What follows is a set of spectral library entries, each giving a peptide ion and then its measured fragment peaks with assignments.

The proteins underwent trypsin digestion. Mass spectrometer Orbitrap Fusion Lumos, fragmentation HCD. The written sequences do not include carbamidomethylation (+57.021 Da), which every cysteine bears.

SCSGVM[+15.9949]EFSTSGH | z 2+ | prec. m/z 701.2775
126.055 5
129.066 10
129.103 30
130.087 6
131.082 8
138.055 5
147.113 17
156.077 29 y1
157.061 6
166.050 9
173.129 8
175.119 8
178.176 100
178.186 57
183.077 20
185.093 5
199.071 6
200.103 40
201.124 24
204.087 7
204.135 11
212.104 14
213.034 10
213.088 7
213.099 13 y2
216.098 6
217.083 5
220.076 11 a2
226.119 11
229.119 11
239.095 5
240.135 8
244.094 16
244.130 6
244.166 13
247.111 5
248.070 26 b2
258.146 6
262.141 10
269.125 26
277.087 9
287.135 28
299.062 5
300.131 17 y3
300.156 8
311.171 16
329.146 5
333.178 8
339.167 6
355.200 5
365.181 5
367.164 7
372.225 5
373.171 5
374.112 7 b4-H2O
382.210 8
385.172 8
396.222 5
401.180 15 y4
424.154 5
426.198 19
428.216 5
432.246 6
456.248 7
467.215 7
470.203 5 y5-H2O
473.187 6 b5-H2O
475.255 6
484.242 15
488.211 29 y5
555.318 6
572.306 66
583.312 13
618.311 8
635.283 17 y6
641.890 5
682.359 6
683.345 11
733.336 9
764.323 17 y7
771.400 10
772.406 13
846.420 11
847.361 18 y8-CH4SO
883.502 13
900.443 18
901.445 23
911.360 18 y8
917.460 8
999.511 14
1000.516 28
1003.449 8 y10-CH4SO
1030.541 5
1090.478 20 y11-CH4SO
1113.599 13
1145.575 7
1154.474 19 y11
1200.633 21
2157.565 5
2731.173 5
Chance of being right: 99%

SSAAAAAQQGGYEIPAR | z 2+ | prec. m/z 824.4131
126.055 16
129.102 5
132.077 8
136.076 7 Y immonium
138.055 9
143.082 17 int(AA)
157.061 10 b2-H2O
159.077 7 int(SA)
169.098 10 int(PA)
175.072 6 b2
175.119 35 y1
178.175 35
178.185 48
183.077 9
185.093 5
186.076 4
187.144 5
200.104 8 int(AQ)
201.087 4
204.087 13
212.103 6 int(SAA-H2O)
214.119 16 int(AAA)
215.139 9
228.098 49 b3-H2O
230.114 12 int(SAA)
231.098 4
246.109 36 b3
247.086 5
250.119 4
254.115 8
256.130 4
257.125 7 int(QQ)
257.161 5
267.110 7
268.093 5
271.141 6 int(AAQ)
272.125 15
275.082 55
281.125 4
283.141 11
285.121 10
285.156 10 int(AAAA)
289.152 4 a4
299.136 19 b4-H2O
301.152 10 int(SAAA)
302.136 4
311.136 5
317.147 24 b4
325.152 8
325.200 4 y3-H2O
326.184 24 y3-NH3
342.178 9 int(AAAQ)
343.162 18
343.210 100 y3
352.163 12
354.143 4
354.179 14
358.119 37
360.189 5 a5
370.174 29 b5-H2O
372.189 6
376.130 16
378.178 4
388.184 20 b5
396.188 8
407.157 6 int(GGYE)
414.200 9
423.200 9
441.210 20 b6-H2O
456.294 41 y4
459.220 13 b6
471.202 13
489.212 7
494.237 4
512.248 5 b7-H2O
530.258 7 b7
535.217 5
585.336 14 y5
748.400 9 y6
805.422 21 y7
807.391 6
862.444 78 y8
972.492 9 y9-H2O
973.478 21 y9-NH3
990.503 56 y9
1083.521 4
1084.518 5
1100.549 10 y10-H2O
1101.540 23 y10-NH3
1118.561 60 y10
1154.561 5
1172.578 7 y11-NH3
1189.598 94 y11
1243.613 6 y12-NH3
1260.635 74 y12
1314.650 6 y13-NH3
1331.673 42 y13
1402.718 8 y14
1473.740 4 y15
1898.038 4
Chance of being right: 99%